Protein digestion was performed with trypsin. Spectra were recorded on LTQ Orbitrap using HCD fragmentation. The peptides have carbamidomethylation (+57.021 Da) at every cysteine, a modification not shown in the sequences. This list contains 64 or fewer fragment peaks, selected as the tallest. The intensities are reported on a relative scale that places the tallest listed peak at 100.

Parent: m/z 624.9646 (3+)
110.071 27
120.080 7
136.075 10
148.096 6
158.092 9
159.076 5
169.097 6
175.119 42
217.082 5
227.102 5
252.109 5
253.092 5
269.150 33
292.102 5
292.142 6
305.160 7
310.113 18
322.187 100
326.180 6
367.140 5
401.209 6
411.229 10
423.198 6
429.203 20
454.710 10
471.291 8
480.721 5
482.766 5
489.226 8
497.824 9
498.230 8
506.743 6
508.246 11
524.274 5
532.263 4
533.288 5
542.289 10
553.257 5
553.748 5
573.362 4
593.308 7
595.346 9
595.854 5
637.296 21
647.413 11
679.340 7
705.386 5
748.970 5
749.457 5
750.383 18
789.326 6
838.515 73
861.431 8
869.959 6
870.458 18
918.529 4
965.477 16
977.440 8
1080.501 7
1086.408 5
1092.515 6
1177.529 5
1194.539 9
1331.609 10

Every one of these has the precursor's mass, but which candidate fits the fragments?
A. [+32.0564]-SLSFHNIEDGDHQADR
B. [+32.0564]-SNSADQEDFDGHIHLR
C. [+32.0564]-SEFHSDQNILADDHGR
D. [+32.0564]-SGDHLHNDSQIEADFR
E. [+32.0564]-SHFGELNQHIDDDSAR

D; [+32.0564]-SGDHLHNDSQIEADFR.

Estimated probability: 0.90
Fragment matches:
m/z 175.119: y1
m/z 322.187: y2
m/z 508.246: y4
m/z 637.296: y5
m/z 750.383: y6
m/z 965.477: y8
m/z 1080.501: y9
m/z 1194.539: y10
m/z 1331.609: y11
m/z 292.142: b3
m/z 429.203: b4
m/z 542.289: b5
m/z 679.340: b6
m/z 454.710: b8(2+)
m/z 498.230: b9(2+)
m/z 158.092: y1-NH3
m/z 305.160: y2-NH3
m/z 1177.529: y10-NH3
m/z 524.274: b5-H2O
m/z 977.440: b9-H2O
m/z 489.226: b9-H2O(2+)
m/z 553.257: b10-H2O(2+)
m/z 553.748: b10-NH3(2+)
m/z 401.209: a4
m/z 252.109: internal-HN
m/z 253.092: internal-DH
m/z 310.113: internal-GDH
m/z 423.198: internal-GDHL
m/z 110.071: immonium H
m/z 120.080: immonium F